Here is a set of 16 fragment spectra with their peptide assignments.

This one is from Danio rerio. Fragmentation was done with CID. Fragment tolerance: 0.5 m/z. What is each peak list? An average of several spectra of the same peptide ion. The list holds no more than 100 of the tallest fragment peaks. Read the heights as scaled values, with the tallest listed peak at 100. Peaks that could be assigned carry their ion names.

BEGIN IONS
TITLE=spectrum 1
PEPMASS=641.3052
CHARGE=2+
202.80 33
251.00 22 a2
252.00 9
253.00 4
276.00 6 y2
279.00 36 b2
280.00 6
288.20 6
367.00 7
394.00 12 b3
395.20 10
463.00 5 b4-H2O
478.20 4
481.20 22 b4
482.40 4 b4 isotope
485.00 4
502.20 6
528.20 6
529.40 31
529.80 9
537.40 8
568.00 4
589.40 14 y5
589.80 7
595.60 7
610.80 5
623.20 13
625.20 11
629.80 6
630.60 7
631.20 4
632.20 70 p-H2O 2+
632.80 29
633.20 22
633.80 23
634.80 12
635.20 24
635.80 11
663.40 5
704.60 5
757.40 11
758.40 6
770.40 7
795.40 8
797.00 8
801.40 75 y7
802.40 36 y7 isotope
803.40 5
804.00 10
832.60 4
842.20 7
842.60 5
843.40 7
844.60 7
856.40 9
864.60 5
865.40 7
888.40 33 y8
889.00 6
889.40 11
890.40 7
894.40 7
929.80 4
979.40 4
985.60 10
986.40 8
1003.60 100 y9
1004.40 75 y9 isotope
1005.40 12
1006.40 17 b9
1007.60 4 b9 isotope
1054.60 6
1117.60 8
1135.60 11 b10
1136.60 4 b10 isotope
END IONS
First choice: FMDSPDSLIEK
Match confidence: 0.99
Order taken from the database: F1-M2, P5-D6, S7-I9

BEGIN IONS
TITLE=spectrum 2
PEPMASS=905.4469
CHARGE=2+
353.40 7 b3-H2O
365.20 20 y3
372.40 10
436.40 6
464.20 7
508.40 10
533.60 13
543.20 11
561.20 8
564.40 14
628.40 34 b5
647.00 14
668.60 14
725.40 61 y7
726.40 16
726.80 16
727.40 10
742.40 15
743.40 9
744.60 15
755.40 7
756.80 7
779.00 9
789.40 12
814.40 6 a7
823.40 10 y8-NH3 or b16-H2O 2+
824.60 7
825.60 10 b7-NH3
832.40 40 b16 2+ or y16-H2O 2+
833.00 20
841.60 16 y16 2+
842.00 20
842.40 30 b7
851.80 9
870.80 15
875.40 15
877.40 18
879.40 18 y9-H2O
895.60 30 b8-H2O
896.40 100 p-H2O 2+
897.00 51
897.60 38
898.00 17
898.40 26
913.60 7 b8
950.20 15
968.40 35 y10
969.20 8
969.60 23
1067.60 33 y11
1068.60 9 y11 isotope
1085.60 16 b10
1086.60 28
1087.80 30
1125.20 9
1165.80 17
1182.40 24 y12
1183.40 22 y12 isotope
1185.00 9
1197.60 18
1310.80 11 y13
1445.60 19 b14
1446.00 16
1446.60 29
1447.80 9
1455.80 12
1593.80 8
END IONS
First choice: KELEKDVAGDTSGDFAK
Match confidence: 0.99
Order taken from the database: E2-E4, G9-D10, T11-D14, F15-K17

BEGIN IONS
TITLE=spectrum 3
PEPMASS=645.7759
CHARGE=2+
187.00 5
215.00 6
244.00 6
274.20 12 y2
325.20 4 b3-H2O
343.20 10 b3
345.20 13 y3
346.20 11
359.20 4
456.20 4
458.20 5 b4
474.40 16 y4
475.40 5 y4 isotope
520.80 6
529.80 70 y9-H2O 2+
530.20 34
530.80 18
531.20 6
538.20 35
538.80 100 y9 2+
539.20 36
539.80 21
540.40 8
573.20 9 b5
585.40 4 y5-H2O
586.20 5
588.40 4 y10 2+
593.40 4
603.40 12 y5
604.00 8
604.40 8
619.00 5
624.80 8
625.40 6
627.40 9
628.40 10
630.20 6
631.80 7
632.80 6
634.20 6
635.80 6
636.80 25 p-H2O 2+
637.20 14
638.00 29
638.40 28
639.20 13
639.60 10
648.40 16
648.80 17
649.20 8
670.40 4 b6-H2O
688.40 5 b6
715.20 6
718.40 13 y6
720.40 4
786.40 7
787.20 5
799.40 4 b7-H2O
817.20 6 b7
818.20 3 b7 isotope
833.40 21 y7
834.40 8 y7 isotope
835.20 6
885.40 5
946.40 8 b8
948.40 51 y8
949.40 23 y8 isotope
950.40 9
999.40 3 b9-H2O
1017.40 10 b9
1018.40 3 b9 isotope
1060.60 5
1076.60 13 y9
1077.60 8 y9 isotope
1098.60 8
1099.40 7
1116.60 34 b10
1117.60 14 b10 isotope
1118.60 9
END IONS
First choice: DVQDDDEEAVR
Match confidence: 0.99
Taxon: Danio rerio | Order taken from the database: none

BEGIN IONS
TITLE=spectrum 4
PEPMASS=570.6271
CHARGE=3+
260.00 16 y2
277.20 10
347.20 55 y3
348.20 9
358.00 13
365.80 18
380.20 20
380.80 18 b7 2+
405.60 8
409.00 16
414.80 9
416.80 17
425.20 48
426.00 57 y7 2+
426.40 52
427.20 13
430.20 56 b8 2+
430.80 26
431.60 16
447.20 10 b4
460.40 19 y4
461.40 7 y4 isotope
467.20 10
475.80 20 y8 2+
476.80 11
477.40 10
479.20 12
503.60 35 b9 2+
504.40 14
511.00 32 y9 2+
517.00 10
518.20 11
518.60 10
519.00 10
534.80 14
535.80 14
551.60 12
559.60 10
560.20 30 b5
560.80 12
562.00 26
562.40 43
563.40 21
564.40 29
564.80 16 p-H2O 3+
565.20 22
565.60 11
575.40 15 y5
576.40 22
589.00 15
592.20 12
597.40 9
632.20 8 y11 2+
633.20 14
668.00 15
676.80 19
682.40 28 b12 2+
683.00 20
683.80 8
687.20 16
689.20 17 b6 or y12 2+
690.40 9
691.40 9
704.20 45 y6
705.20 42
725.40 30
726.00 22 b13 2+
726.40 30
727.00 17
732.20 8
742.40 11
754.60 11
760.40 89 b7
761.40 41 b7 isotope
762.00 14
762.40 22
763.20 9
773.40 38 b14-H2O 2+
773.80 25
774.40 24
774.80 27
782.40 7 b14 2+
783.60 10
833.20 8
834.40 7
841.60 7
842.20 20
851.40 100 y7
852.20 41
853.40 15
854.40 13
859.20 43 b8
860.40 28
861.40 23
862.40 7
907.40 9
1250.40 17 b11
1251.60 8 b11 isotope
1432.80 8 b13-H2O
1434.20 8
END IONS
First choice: ADM(ox)IIEAVFEDLSIK
Match confidence: 0.99
Order taken from the database: A1-I4

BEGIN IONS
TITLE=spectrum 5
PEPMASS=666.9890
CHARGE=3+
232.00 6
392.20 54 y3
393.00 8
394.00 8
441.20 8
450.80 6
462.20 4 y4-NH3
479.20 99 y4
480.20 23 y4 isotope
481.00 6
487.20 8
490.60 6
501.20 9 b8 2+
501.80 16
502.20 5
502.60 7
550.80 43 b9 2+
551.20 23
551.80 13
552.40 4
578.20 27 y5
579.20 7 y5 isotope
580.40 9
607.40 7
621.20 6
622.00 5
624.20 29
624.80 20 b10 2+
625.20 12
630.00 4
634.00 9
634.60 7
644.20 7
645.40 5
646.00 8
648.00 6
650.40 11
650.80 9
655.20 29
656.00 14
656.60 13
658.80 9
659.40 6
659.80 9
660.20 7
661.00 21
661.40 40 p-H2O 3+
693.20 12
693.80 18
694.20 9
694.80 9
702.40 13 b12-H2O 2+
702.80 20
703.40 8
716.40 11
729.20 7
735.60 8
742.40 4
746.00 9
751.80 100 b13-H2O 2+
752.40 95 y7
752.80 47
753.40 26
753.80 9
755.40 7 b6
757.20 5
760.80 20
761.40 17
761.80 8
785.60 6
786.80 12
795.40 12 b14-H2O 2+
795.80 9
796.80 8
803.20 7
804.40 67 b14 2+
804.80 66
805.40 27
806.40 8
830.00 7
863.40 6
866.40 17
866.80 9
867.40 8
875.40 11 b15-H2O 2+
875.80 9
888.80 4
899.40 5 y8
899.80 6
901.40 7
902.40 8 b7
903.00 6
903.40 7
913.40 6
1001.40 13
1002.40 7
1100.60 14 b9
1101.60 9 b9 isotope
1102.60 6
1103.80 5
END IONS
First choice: C(cam)PQLQQFVVFSSVSC(cam)GR
Match confidence: 0.99
Order taken from the database: C1-Q6, C15-R17

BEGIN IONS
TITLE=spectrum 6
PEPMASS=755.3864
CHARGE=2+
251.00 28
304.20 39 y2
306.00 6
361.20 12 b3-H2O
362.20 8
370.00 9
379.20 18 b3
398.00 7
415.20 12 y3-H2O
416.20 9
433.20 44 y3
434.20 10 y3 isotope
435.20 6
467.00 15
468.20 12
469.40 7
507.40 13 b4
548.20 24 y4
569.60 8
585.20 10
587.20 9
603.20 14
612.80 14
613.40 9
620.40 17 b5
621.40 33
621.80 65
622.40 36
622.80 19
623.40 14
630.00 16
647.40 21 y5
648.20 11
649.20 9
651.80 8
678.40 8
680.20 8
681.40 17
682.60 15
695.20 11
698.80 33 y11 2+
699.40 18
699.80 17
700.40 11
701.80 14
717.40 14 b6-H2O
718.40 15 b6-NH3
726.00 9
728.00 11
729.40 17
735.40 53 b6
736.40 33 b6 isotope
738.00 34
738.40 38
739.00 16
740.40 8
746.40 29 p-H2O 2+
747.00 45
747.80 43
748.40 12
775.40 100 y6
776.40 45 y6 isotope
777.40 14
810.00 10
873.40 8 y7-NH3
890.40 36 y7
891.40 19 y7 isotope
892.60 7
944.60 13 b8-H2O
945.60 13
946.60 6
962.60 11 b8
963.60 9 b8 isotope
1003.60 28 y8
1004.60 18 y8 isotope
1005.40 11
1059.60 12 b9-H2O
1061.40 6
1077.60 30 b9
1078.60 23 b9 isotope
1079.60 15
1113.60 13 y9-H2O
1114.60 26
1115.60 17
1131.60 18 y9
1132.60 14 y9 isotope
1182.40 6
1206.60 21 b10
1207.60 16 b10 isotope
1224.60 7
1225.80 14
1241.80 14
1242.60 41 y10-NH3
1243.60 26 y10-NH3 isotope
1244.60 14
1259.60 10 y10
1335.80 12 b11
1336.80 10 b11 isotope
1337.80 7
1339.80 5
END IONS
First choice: LHQQIDKVDEER
Match confidence: 0.99
Order taken from the database: none

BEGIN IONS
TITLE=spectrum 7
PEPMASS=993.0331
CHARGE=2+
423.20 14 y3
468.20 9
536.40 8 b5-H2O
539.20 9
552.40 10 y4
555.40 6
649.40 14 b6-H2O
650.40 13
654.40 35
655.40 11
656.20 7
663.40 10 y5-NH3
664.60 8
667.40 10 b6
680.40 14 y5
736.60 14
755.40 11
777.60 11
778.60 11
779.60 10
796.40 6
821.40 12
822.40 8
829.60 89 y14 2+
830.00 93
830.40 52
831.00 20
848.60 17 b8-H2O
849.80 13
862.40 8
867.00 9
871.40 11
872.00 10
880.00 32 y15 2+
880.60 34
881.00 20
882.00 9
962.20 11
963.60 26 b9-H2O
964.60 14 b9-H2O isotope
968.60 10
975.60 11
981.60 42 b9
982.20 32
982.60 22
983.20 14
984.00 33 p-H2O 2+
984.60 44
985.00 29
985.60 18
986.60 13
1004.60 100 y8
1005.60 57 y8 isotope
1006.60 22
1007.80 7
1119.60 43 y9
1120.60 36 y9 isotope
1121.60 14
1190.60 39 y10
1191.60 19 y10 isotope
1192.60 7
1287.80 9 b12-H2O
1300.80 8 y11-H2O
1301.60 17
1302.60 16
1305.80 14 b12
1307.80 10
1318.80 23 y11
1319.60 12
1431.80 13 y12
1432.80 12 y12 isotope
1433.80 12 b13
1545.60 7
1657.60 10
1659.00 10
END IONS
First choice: LLTPEIQADPQVQEYLK
Match confidence: 0.99
Taxon: Danio rerio | Order taken from the database: P4-E5, P10-V12, Y15-K17

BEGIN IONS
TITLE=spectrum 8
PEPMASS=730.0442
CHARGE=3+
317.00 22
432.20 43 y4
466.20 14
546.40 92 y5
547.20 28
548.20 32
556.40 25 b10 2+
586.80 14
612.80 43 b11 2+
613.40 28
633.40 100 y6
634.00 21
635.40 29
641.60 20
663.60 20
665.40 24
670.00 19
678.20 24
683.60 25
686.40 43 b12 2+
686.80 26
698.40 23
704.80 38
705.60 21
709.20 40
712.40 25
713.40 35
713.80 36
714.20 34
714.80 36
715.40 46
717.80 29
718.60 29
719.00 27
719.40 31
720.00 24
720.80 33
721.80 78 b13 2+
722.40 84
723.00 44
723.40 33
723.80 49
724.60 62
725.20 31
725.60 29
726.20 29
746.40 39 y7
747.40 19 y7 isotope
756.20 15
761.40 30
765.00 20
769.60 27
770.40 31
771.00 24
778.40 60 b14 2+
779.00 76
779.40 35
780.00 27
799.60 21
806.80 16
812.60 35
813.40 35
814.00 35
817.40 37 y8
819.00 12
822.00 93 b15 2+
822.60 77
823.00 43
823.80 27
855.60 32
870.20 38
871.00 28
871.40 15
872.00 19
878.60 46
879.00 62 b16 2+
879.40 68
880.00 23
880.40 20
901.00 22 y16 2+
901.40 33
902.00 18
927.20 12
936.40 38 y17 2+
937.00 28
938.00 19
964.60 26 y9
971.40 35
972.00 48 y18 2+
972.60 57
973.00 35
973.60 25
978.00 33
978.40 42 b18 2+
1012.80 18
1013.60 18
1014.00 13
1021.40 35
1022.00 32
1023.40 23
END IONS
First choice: NMAANNERPIIFALSNPTSK
Match confidence: 0.99
Order taken from the database: N1-M2, N5-I10, P17-T18, S19-K20

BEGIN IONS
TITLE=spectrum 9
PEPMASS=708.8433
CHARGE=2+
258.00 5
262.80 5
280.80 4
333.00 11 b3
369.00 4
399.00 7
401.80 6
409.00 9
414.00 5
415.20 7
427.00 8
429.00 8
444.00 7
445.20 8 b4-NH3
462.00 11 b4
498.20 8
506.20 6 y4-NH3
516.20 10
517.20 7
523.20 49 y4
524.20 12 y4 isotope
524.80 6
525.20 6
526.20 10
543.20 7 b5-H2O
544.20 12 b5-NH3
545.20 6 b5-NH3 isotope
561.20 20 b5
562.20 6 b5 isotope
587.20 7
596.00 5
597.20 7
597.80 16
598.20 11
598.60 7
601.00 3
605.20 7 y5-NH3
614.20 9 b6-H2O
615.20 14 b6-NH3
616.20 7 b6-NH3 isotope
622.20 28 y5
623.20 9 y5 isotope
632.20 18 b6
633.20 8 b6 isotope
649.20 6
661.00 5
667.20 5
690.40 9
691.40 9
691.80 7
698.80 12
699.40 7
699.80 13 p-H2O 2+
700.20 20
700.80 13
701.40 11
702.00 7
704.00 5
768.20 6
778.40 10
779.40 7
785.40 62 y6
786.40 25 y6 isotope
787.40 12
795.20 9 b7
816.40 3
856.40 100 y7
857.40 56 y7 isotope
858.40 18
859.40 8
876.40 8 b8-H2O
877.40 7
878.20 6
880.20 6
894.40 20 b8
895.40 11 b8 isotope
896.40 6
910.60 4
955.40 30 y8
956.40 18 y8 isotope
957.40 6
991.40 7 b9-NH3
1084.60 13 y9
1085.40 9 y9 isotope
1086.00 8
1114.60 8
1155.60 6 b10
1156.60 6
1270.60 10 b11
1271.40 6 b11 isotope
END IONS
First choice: FGQEVAYVNFDK
Match confidence: 0.99
Order taken from the database: F1-Q3, N9-F10

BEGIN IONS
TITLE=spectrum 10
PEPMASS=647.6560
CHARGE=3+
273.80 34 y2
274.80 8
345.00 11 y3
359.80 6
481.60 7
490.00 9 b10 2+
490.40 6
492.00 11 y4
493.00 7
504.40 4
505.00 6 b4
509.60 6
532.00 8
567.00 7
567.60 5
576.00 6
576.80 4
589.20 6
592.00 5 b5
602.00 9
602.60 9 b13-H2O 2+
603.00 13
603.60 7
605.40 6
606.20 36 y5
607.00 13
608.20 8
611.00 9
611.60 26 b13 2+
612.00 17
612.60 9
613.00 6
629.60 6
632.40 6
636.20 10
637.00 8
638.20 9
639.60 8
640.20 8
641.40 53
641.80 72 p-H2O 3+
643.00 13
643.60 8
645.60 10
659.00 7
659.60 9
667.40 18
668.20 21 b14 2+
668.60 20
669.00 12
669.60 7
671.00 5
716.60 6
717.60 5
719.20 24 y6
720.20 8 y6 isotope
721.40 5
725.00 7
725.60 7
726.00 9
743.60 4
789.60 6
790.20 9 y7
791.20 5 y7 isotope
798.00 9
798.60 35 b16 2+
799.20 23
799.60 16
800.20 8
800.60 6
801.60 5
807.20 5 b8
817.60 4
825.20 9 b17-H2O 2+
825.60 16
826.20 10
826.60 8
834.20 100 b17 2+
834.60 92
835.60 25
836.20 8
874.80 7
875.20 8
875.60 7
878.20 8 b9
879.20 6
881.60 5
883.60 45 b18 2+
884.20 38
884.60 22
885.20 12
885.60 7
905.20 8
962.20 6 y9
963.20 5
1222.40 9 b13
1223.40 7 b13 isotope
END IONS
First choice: IPYMSGGTATGDAINFAVR
Match confidence: 0.99
Order taken from the database: I1-M4, G6-T8, G11-D12

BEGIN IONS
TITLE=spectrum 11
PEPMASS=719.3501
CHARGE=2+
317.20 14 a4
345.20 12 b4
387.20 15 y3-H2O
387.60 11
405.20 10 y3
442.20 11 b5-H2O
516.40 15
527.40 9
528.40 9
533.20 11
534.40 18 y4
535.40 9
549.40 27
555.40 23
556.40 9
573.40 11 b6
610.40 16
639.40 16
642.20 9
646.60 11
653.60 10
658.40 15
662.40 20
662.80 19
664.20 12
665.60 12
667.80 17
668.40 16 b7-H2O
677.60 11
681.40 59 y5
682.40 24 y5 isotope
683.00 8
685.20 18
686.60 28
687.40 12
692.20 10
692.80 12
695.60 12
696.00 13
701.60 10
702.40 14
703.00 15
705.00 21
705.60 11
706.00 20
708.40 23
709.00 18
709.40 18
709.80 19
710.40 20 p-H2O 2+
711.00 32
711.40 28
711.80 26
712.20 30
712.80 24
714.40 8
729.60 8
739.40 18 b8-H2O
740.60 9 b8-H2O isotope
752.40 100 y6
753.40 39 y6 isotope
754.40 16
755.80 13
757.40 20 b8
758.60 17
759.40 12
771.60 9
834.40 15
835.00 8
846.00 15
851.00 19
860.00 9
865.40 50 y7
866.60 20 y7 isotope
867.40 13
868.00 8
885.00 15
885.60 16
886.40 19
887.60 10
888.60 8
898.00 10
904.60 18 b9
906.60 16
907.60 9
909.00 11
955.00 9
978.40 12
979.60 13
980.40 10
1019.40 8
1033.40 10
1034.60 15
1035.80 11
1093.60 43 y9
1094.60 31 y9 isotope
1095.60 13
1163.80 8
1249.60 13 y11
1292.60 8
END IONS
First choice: GMGVDLLAFEEEK
Match confidence: 0.99
Order taken from the database: G1-M2, G3-V4, D5-L6, E11-K13

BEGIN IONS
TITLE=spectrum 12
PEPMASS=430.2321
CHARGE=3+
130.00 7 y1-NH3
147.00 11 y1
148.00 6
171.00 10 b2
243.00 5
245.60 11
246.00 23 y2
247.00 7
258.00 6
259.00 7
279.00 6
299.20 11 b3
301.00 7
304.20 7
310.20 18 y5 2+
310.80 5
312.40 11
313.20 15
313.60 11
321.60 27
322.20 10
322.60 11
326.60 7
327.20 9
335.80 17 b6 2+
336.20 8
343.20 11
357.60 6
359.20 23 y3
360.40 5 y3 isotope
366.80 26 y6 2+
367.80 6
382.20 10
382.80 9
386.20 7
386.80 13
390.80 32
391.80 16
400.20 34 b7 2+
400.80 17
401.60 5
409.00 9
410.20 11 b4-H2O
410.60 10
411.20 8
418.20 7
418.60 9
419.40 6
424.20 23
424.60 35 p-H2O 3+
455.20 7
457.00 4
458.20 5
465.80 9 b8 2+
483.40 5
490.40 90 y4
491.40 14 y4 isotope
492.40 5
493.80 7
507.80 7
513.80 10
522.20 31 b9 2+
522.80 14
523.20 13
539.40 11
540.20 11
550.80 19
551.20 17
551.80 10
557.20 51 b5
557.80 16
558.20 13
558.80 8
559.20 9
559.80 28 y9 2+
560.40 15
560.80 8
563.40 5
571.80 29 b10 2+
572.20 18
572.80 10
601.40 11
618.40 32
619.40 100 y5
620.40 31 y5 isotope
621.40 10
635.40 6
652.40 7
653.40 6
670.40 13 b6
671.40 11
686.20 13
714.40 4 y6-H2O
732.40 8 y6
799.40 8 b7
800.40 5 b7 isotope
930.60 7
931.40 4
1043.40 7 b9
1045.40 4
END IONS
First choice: GLQEEIEMLVK
Match confidence: 0.99
Order taken from the database: G1-L2

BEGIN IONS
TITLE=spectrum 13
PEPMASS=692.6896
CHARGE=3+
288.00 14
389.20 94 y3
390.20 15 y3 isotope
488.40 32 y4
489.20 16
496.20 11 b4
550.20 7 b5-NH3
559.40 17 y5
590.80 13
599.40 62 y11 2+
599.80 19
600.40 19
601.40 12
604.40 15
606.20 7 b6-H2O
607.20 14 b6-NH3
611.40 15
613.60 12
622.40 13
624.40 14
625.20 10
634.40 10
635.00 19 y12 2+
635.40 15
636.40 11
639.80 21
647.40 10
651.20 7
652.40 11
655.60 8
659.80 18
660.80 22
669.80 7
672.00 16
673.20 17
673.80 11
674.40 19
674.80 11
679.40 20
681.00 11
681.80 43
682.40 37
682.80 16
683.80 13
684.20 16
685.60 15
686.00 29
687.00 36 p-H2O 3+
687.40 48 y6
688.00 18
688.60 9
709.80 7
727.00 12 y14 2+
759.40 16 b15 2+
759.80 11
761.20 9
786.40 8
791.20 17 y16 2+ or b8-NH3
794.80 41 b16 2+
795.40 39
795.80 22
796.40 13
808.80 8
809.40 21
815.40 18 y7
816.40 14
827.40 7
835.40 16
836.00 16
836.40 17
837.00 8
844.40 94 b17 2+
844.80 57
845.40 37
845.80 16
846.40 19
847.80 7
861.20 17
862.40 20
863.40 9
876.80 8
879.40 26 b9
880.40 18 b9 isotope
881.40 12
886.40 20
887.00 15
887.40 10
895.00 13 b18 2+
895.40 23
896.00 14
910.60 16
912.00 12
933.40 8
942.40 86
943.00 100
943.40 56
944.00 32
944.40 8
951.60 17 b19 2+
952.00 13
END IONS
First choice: AYNM(ox)AGPSAPATLQQAVTIR
Match confidence: 0.99
Order taken from the database: A1-M4, A5-G6, P7-S8, P10-L13

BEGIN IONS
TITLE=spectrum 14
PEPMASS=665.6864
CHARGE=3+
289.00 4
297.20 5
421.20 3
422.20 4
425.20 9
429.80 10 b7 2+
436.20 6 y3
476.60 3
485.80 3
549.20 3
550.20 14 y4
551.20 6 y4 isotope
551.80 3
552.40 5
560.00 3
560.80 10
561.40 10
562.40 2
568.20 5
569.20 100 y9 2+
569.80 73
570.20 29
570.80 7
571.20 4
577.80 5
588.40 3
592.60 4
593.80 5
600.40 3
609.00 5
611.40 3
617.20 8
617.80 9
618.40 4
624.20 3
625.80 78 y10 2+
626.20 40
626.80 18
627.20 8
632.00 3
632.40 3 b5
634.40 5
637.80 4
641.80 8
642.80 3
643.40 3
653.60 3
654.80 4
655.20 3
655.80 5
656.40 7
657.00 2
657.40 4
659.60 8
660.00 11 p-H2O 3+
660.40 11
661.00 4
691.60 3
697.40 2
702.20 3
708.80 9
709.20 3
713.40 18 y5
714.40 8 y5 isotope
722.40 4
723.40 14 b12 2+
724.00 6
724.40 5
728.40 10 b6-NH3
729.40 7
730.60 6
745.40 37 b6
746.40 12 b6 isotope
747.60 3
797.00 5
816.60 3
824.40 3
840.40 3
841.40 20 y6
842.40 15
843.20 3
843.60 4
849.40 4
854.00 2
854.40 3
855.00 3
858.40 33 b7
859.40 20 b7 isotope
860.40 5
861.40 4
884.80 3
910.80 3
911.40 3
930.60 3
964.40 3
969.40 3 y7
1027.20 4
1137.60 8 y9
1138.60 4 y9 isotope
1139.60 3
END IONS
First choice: ILYQNIIPAQQYNFNR
Match confidence: 0.99
Order taken from the database: I1-N5, P8-A9, F14-R16

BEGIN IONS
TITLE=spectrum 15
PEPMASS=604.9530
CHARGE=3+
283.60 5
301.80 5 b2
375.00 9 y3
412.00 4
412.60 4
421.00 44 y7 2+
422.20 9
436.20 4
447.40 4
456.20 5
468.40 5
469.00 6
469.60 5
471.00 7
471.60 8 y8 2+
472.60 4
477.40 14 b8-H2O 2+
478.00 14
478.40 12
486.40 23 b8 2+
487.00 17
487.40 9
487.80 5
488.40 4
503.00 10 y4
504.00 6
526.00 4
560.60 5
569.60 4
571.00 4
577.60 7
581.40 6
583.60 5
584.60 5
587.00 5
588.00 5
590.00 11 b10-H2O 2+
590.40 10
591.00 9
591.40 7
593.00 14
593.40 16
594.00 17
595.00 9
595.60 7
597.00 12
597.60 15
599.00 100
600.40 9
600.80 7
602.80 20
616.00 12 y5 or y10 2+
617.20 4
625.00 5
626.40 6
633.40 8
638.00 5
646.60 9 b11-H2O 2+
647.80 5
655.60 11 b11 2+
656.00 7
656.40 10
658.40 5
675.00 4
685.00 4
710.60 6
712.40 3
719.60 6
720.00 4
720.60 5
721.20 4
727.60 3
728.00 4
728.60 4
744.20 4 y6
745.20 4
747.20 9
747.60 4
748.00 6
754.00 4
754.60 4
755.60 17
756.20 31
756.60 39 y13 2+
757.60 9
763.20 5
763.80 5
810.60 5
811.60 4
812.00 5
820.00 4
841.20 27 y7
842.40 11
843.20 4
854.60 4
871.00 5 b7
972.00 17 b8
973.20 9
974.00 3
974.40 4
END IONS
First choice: DWGSHC(cam)QTPQIQSIR
Match confidence: 0.99
Order taken from the database: D1-W2, G3-Q7, Q10-I11, S13-R15

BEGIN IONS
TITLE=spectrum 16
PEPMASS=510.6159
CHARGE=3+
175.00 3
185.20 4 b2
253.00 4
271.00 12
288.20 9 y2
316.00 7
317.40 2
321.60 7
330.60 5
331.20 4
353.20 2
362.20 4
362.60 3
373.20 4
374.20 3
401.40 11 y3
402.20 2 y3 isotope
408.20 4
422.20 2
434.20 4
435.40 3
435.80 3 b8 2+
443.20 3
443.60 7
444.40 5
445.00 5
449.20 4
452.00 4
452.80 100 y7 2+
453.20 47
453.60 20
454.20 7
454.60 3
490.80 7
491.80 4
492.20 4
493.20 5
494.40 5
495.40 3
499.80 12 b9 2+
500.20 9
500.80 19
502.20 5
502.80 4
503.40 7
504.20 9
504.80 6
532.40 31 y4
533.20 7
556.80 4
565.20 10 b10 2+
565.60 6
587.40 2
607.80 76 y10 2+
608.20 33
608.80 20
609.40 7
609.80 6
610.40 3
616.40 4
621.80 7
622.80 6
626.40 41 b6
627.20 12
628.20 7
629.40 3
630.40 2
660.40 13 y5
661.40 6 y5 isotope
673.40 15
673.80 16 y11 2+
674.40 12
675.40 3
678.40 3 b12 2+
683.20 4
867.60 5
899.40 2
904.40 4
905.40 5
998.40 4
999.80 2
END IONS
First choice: ALMPNVPFQMLLR
Match confidence: 0.99
Order taken from the database: A1-L2, P4-V6, P7-F8